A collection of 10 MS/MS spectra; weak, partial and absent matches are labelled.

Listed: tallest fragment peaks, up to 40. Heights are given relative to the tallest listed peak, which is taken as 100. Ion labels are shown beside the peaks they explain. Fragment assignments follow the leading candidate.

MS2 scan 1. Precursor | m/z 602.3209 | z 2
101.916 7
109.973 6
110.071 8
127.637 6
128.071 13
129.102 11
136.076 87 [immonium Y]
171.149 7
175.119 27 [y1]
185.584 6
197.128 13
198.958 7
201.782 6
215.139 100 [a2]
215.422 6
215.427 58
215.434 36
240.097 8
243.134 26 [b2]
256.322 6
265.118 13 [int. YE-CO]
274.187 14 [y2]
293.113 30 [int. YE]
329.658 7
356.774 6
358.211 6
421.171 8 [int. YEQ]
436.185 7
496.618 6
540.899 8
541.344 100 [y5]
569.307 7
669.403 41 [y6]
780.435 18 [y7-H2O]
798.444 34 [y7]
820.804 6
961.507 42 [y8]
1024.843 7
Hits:
1. EIYEQPAVVR, 99%

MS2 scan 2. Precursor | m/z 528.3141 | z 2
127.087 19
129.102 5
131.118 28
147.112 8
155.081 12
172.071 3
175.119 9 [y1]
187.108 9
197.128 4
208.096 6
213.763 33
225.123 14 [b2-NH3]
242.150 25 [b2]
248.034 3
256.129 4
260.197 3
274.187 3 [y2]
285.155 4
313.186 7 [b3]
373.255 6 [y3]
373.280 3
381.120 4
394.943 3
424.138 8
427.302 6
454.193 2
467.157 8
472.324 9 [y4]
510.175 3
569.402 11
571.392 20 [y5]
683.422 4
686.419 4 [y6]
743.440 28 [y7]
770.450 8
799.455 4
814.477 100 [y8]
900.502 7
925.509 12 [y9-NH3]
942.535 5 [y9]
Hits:
1. IQAGDVVVVR, 99%

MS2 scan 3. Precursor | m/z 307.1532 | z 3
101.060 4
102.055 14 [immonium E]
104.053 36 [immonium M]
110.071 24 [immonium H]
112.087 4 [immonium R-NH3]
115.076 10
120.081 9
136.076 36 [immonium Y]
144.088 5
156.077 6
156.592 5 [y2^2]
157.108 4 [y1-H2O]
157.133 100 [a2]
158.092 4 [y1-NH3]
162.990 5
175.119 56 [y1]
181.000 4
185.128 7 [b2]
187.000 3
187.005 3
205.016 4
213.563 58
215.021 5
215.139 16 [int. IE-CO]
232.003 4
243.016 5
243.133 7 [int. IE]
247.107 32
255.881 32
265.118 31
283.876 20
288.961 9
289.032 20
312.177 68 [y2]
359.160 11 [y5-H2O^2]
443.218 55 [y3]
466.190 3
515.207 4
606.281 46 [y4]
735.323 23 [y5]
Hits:
1. AIEYMHR, 99%

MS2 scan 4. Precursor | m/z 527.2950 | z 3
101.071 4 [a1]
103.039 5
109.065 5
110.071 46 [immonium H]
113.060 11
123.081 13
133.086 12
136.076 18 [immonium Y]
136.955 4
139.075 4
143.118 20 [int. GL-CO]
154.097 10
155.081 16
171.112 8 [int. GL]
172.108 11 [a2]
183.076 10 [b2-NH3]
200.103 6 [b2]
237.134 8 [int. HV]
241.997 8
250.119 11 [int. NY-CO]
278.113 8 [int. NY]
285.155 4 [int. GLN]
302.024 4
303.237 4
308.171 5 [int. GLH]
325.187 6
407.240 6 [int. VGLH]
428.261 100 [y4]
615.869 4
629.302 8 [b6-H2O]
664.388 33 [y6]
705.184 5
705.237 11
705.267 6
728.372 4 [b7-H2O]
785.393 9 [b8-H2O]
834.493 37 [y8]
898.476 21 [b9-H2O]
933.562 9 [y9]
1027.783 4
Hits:
1. QAGLNYVGLHVPVGR, 90%

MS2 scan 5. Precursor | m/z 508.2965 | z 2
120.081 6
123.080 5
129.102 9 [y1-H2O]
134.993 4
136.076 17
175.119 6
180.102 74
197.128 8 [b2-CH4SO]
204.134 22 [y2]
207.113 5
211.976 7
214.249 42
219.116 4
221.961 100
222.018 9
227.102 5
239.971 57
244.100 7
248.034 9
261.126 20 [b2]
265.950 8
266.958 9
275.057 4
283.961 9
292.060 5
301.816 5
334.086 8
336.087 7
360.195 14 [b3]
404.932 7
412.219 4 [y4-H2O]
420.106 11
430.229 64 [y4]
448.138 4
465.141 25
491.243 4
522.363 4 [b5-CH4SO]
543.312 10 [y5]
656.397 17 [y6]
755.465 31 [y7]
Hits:
1. LM[Oxidation]VLLPEGK, 99%

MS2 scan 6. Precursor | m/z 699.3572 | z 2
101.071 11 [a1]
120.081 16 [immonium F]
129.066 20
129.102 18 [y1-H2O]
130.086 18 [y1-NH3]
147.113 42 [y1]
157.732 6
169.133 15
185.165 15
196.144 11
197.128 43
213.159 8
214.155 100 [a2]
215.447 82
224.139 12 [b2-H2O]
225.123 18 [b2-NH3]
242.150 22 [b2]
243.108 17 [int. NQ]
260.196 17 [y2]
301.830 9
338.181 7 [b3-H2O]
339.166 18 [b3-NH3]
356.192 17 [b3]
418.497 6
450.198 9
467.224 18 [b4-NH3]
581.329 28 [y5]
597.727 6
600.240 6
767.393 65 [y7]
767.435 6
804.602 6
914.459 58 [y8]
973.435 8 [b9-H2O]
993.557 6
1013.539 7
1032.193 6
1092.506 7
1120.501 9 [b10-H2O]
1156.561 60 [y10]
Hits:
1. QINQFGESSFIK, 99%

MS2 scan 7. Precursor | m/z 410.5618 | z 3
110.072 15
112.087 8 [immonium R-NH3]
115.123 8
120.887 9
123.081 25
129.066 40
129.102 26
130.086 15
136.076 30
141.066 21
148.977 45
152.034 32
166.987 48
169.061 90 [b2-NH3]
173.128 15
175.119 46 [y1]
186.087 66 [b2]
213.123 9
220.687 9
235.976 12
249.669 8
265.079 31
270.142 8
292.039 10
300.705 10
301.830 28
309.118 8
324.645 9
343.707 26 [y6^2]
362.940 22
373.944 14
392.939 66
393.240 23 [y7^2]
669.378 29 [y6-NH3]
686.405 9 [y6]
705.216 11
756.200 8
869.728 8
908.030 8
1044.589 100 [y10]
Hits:
1. GQGTTVGNALRR, 90%

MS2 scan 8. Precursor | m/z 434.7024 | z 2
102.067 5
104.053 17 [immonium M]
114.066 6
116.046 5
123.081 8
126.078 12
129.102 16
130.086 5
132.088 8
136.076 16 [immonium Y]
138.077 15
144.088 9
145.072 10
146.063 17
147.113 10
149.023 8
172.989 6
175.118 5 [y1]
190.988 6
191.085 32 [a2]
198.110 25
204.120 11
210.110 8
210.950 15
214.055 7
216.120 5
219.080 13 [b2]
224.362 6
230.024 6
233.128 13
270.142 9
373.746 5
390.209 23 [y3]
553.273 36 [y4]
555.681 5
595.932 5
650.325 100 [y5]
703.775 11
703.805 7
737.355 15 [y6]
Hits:
1. MSPYSQR, 98%

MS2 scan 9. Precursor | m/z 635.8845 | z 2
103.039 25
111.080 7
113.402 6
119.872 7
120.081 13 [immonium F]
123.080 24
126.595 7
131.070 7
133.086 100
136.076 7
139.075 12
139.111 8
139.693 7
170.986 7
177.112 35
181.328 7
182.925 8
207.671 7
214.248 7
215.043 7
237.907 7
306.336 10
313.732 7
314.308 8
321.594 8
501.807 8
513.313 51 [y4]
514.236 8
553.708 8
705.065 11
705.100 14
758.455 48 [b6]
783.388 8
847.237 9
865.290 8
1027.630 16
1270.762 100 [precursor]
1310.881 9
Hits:
1. FLIIRDPQLR, 60%
2. other, 40%

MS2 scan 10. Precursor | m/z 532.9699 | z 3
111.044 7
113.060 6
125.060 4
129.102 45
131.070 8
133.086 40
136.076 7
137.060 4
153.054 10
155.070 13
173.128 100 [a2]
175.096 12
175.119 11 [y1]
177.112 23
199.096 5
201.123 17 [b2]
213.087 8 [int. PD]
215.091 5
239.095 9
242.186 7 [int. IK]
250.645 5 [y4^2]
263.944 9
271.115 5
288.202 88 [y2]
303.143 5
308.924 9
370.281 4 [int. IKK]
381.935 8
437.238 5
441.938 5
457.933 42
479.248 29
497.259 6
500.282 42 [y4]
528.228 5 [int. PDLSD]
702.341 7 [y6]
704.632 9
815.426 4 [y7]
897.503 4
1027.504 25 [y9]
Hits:
1. SIIKKPDLSDPDLR, 99%

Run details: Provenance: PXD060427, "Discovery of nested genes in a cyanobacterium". Origin (species): Synechocystis sp. PCC 6803. The study combined ribosome profiling and deep proteomics to identify nested genes in the cyanobacterium Synechocystis sp. PCC 6803. FLAG-tagged proteins, including nested-gene products and their host-gene products, with sfGFP-FLAG as control, were expressed from a rhamnose-inducible plasmid and subjected to anti-FLAG co-immunoprecipitation in triplicate. Protein digestion was performed with trypsin. Tandem mass spectra were obtained on Q Exactive HF. Fragments with a clear isotope pattern were recalculated as singly charged ions.